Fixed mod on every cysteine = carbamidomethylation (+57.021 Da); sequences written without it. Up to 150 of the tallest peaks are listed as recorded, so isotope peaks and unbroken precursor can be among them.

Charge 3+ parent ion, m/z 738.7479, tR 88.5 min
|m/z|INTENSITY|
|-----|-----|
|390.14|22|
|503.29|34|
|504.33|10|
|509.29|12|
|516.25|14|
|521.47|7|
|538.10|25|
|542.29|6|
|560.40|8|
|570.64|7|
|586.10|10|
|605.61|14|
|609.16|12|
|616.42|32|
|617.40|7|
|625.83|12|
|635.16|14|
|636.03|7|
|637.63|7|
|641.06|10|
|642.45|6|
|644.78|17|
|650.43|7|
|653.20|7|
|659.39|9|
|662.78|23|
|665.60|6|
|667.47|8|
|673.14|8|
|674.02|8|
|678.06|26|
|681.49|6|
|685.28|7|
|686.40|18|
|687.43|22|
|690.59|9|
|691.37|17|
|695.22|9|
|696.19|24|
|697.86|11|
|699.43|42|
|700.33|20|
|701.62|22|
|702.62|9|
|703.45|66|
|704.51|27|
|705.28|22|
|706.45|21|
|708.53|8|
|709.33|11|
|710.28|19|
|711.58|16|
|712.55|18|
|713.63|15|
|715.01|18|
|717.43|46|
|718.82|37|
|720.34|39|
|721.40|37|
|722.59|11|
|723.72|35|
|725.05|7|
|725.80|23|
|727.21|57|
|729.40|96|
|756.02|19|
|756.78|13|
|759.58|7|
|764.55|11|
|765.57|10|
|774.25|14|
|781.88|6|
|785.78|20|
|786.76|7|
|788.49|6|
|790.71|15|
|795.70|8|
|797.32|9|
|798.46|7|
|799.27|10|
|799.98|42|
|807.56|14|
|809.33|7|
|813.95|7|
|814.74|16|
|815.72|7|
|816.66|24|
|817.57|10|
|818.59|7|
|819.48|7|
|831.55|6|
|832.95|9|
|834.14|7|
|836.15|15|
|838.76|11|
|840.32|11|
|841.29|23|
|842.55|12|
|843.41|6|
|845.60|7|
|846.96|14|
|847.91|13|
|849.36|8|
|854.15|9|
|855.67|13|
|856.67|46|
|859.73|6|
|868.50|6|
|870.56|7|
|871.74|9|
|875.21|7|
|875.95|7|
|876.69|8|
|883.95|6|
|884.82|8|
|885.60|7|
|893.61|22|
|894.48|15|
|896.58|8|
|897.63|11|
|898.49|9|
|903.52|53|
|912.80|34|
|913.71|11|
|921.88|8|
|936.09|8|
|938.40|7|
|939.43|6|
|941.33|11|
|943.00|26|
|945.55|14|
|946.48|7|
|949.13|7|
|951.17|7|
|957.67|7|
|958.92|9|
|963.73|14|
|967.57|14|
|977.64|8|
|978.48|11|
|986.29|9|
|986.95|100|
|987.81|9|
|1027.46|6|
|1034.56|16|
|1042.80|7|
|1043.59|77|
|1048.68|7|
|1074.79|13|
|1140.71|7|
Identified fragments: -
What it could be: none found
Observed mass: 2213.222 Da

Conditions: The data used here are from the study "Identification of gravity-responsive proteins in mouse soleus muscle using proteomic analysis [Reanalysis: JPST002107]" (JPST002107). The specimen is from Mus musculus. Proteolysis was carried out with trypsin. Instrument: LTQ Orbitrap Elite (fragmentation by CID). Fragment m/z values are accurate only to about 0.5.